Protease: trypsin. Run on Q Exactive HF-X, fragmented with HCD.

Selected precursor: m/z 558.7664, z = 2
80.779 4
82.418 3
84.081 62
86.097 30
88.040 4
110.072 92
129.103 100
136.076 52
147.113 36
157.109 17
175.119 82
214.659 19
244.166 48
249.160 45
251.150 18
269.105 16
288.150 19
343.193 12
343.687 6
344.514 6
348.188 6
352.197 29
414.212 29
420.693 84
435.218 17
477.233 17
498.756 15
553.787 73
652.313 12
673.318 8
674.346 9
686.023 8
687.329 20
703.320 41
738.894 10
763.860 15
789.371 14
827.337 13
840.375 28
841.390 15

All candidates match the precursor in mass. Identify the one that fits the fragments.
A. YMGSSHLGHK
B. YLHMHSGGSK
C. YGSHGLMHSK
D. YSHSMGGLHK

B.

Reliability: 0.99
Fragment annotation:
m/z 84.081: imm. K-NH3
m/z 86.097: imm. L/I
m/z 110.072: imm. H
m/z 129.103: y1-H2O+
m/z 136.076: imm. Y
m/z 147.113: y1+
m/z 249.160: a2+
m/z 251.150: LH internal
m/z 269.105: HM internal
m/z 348.188: y4+
m/z 414.212: b3+
m/z 420.693: y8++
m/z 435.218: y5+
m/z 477.233: y9++
m/z 703.320: y7+
m/z 840.375: y8+